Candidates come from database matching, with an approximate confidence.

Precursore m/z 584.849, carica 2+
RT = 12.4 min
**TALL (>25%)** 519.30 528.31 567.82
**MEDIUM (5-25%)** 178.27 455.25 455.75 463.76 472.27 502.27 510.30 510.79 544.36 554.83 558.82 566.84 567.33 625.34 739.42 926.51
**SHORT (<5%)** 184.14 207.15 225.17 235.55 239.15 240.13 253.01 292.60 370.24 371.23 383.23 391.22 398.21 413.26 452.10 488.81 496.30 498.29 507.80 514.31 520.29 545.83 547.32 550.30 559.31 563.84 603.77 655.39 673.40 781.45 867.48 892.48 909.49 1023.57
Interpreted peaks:
y4 544.36
y5 673.40
y7²⁺ 472.27
b4 496.30
b5 625.34
b6 781.45
b6²⁺ 391.22
b7²⁺ 455.25
b8²⁺ 519.30
y3-H2O 370.24
y3-NH3 371.23
y5-H2O 655.39
y7-NH3 926.51
y7-NH3²⁺ 463.76
y8-NH3 1023.57
b7-NH3 892.48
b8-H2O²⁺ 510.30
b8-NH3²⁺ 510.79
int. RQK 413.26
Best candidate: KPNRERQKL
Reliability: confident
PTMs: none; Calculated monoisotopic mass: 1167.6836 Da; Matched intensity: 57%; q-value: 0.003; Order not shown by the fragments: K1-P2, N3-R4

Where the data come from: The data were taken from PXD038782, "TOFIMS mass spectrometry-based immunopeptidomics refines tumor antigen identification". The sample was obtained from Homo sapiens. Recorded for this sample: extract: HLA ligand immunoaffinity purification; method: Orbitrap Fusion Lumos DDA. The peptides were not produced by a protease digestion step. Fragmentation was carried out by CID.